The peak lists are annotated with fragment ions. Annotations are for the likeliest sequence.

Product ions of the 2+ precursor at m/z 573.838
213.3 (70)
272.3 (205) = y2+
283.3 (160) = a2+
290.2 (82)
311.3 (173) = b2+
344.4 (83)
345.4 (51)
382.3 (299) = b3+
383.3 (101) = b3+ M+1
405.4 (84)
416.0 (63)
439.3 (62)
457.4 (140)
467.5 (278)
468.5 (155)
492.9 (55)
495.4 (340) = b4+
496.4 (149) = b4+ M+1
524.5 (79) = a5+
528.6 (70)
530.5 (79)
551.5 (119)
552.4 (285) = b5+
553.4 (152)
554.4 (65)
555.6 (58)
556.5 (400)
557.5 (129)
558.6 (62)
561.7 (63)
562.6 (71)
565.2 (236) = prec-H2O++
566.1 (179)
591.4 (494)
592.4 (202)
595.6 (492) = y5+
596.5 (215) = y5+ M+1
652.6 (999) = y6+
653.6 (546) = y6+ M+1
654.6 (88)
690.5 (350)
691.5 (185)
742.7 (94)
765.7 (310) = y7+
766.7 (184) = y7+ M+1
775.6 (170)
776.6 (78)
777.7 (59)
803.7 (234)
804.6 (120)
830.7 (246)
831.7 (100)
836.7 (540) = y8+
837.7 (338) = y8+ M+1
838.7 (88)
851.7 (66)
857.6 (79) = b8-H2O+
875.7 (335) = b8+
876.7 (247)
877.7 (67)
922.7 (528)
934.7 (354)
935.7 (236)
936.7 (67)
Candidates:
1. YFAIGPLIPR	almost certain
Chemical formula: C57H87N13O12
Explained intensity: 48%
Observed mass: 1145.661 Da
Residues the ladder does not order: Y1-F2, P6-I8, P9-R10

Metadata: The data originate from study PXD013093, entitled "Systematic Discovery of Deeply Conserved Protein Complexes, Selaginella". Organism: Selaginella moellendorffii. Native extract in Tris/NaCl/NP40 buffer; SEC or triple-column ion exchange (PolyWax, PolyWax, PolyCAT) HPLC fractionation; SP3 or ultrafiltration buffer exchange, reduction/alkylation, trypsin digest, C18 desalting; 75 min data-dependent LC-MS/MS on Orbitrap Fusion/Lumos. The digestion used trypsin. Spectra were acquired on Orbitrap Fusion Lumos. Fragment m/z values are accurate only to about 0.5.